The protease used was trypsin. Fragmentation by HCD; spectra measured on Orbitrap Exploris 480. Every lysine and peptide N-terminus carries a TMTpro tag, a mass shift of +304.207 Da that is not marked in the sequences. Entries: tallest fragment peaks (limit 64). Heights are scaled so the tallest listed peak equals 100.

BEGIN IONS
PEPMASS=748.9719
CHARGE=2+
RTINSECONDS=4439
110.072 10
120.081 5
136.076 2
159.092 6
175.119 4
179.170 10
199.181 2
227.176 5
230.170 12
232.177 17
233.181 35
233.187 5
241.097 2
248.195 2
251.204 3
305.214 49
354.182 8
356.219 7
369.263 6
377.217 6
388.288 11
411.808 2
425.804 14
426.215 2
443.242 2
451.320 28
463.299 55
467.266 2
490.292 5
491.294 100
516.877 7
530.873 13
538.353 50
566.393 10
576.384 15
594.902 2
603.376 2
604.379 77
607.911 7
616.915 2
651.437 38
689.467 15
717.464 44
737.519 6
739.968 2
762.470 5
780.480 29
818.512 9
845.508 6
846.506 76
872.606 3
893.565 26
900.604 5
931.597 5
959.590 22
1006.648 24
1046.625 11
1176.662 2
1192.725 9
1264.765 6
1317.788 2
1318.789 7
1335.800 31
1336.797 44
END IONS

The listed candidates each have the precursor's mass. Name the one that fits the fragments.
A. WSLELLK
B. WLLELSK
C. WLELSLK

WLLELSK, candidate B. b and y ions matched in the spectrum: 4 for A, 12 for B and 8 for C.

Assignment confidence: near certain
Peak labels: b_1 491.294, b_2 604.379, b_4 846.506, a_1 463.299, y_2 538.353, cleaved tag 305.214, b_3 717.464, y_3 651.437, y_4 780.480, y_1 451.320, y_5 893.565, y_6 1006.648, b_5 959.590, a_3 689.467, a_2 576.384, b_6 1046.625, a_4 818.512, internal LLE 356.219, immonium W 159.092, internal LL 227.176, a_5 931.597, y_4-H2O 762.470, internal LL-CO 199.181, p-H2O++ 739.968